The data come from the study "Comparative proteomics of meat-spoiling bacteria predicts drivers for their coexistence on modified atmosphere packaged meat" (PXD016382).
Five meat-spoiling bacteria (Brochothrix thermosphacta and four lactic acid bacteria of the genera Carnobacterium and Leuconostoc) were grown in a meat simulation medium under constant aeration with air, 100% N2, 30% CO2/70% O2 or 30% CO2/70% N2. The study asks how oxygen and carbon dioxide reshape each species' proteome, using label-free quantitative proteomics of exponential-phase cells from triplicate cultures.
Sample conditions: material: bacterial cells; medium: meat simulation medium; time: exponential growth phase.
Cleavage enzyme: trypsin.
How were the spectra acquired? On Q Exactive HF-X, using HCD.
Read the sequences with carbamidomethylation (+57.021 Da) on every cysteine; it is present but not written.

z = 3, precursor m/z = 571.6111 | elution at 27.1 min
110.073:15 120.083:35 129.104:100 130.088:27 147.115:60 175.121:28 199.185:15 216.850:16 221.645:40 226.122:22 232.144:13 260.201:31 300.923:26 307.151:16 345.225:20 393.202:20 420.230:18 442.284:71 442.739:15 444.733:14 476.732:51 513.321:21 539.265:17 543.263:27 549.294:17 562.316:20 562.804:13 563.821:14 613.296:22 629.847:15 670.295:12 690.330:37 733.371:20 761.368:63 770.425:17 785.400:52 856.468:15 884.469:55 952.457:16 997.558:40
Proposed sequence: REGEAFAPGANPM[+15.9949]HGR, probability 90%
PTMs: oxidation on M13
Chemical formula: C71H109N25O23S
Calculated mass: 1711.7849 Da
Precursor mass error: +15.5 ppm
Stretches of unproven order: R1-A5, P8-N11, P12-H14
What each peak is:
175.121	y1
232.144	y2
613.296	y5
307.151	y5(2+)
952.457	y9
476.732	y9(2+)
543.263	b5
690.330	b6
761.368	b7
549.294	y5-CH4SO
444.733	y9-CH4SO(2+)
733.371	a7
226.122	internal APG
110.073	imm. H
120.083	imm. F